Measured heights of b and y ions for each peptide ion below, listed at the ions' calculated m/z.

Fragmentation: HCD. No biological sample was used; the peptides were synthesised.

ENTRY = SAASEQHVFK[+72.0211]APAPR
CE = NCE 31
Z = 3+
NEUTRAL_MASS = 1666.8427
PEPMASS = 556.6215
(1222.669, 0.002) "y10"
(1094.611, 0.015) "y9"
(957.552, 0.050) "y8"
(957.442, 0.008) "b9"
(858.483, 0.086) "y7"
(810.374, 0.009) "b8"
(755.394, 0.067) "y13++"
(747.373, 0.008) "b14++"
(719.875, 0.065) "y12++"
(711.415, 0.035) "y6"
(676.359, 0.006) "y11++"
(611.838, 0.025) "y10++"
(579.283, 0.007) "b10++"
(511.299, 0.075) "y5"
(440.262, 0.160) "y4"
(317.146, 0.014) "b4"
(272.172, 0.047) "y2"
(230.114, 0.024) "b3"
(220.634, 0.020) "y4++"
(175.119, 1.000) "y1"
(172.108, 0.015) "y3++"
(159.076, 0.183) "b2"
$$$$

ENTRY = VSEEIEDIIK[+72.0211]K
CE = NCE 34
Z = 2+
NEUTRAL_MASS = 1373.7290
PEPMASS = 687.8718
(1275.668, 0.391) "y10"
(1188.636, 0.239) "y9"
(1059.593, 0.397) "y8"
(930.551, 0.565) "y7"
(915.431, 0.024) "b8"
(817.467, 0.903) "y6"
(802.346, 0.059) "b7"
(688.424, 0.744) "y5"
(573.397, 0.241) "y4"
(558.277, 0.077) "b5"
(460.313, 0.527) "y3"
(445.193, 0.220) "b4"
(347.229, 1.000) "y2"
(316.150, 0.115) "b3"
(187.108, 0.287) "b2"
(147.113, 0.264) "y1"
$$$$

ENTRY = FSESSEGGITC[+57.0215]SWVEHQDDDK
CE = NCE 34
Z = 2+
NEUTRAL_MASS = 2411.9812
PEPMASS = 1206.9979
(1519.612, 0.695) "y12"
(1258.533, 0.434) "y10"
(985.422, 0.418) "y8"
(886.354, 0.433) "y7"
(757.311, 1.000) "y6"
(620.252, 0.370) "y5"
(235.108, 0.457) "b2"
(147.113, 0.303) "y1"
$$$$

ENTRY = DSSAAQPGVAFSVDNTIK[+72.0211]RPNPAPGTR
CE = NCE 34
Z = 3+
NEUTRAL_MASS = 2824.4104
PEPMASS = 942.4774
(1493.818, 0.021) "y13"
(1233.148, 0.073) "y23++"
(1197.630, 0.051) "y22++"
(1133.601, 1.000) "y21++"
(1085.074, 0.093) "y20++"
(1056.563, 0.035) "y19++"
(1007.029, 0.149) "y18++"
(971.511, 0.116) "y17++"
(897.977, 0.073) "y16++"
(854.460, 0.025) "y15++"
(809.426, 0.071) "y8"
(804.926, 0.019) "y14++"
(747.413, 0.270) "y13++"
(598.331, 0.031) "y6"
(560.231, 0.018) "b6"
(432.173, 0.121) "b5"
(430.241, 0.039) "y4"
(361.135, 0.082) "b4"
(290.098, 0.028) "b3"
(203.066, 0.022) "b2"
(175.119, 0.134) "y1"
$$$$

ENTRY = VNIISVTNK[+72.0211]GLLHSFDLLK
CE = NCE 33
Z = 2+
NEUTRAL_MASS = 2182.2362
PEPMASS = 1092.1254
(1970.132, 0.007) "y17"
(1857.048, 0.036) "y16"
(1810.970, 0.010) "b16"
(1743.964, 0.181) "y15"
(1656.932, 0.073) "y14"
(1557.864, 0.219) "y13"
(1461.842, 0.008) "b13"
(1456.816, 0.092) "y12"
(1342.773, 0.090) "y11"
(1142.657, 0.185) "y10"
(1098.615, 0.008) "b10"
(1085.635, 0.037) "y9"
(1042.591, 0.009) "y18++"
(1041.594, 0.014) "b9"
(985.570, 0.005) "y17++"
(972.551, 0.102) "y8"
(872.486, 0.017) "y15++"
(859.467, 0.225) "y7"
(828.970, 0.006) "y14++"
(779.435, 0.015) "y13++"
(728.912, 0.006) "y12++"
(727.435, 0.006) "b7"
(722.408, 0.130) "y6"
(671.890, 0.007) "y11++"
(635.376, 0.042) "y5"
(626.387, 0.007) "b6"
(527.319, 0.026) "b5"
(488.308, 0.030) "y4"
(440.287, 0.034) "b4"
(373.281, 0.044) "y3"
(327.203, 0.425) "b3"
(260.197, 0.057) "y2"
(214.119, 1.000) "b2"
(147.113, 0.061) "y1"
$$$$

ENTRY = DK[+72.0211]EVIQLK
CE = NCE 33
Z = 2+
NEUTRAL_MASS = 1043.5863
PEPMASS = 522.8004
(898.488, 0.083) "b7"
(729.451, 1.000) "y6"
(600.408, 0.427) "y5"
(544.261, 0.109) "b4"
(501.340, 0.475) "y4"
(465.287, 0.078) "y7++"
(445.193, 0.406) "b3"
(388.255, 0.302) "y3"
(316.150, 0.497) "b2"
(260.197, 0.743) "y2"
(147.113, 0.552) "y1"
$$$$

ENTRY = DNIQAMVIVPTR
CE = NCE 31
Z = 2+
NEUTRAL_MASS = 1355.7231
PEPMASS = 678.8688
(1182.619, 0.010) "b11"
(1127.661, 0.081) "y10"
(1014.576, 0.392) "y9"
(886.518, 0.492) "y8"
(815.481, 0.330) "y7"
(772.366, 0.175) "b7"
(684.440, 0.449) "y6"
(585.372, 0.267) "y5"
(542.257, 0.115) "b5"
(472.288, 0.156) "y4"
(471.220, 0.076) "b4"
(373.219, 0.592) "y3"
(343.161, 0.433) "b3"
(276.167, 0.021) "y2"
(230.077, 1.000) "b2"
(175.119, 0.703) "y1"
$$$$

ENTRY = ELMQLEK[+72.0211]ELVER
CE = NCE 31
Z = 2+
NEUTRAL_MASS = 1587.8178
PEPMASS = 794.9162
(1459.782, 0.031) "y11"
(1346.698, 0.241) "y10"
(1215.658, 0.336) "y9"
(1087.599, 0.706) "y8"
(1073.518, 0.067) "b8"
(974.515, 1.000) "y7"
(944.476, 0.076) "b7"
(845.473, 0.482) "y6"
(730.395, 0.003) "y11++"
(707.860, 0.030) "b11++"
(645.357, 0.513) "y5"
(615.317, 0.008) "b5"
(608.333, 0.035) "y9++"
(544.303, 0.005) "y8++"
(537.263, 0.041) "b8++"
(516.314, 0.297) "y4"
(502.233, 0.038) "b4"
(487.761, 0.014) "y7++"
(403.230, 0.317) "y3"
(374.174, 0.205) "b3"
(304.162, 0.257) "y2"
(243.134, 0.844) "b2"
(175.119, 0.523) "y1"
$$$$

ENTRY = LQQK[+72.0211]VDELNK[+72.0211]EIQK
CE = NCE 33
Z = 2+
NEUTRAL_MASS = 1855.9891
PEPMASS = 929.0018
(1615.854, 0.125) "y12"
(1487.795, 0.227) "y11"
(1287.679, 0.642) "y10"
(1188.611, 1.000) "y9"
(1073.584, 0.132) "y8"
(944.541, 0.190) "y7"
(831.457, 0.368) "y6"
(717.414, 0.329) "y5"
(570.325, 0.320) "b4"
(517.298, 0.283) "y4"
(457.235, 0.077) "b7++"
(388.255, 0.337) "y3"
(370.208, 0.401) "b3"
(275.171, 0.213) "y2"
(242.150, 0.947) "b2"
(147.113, 0.307) "y1"
$$$$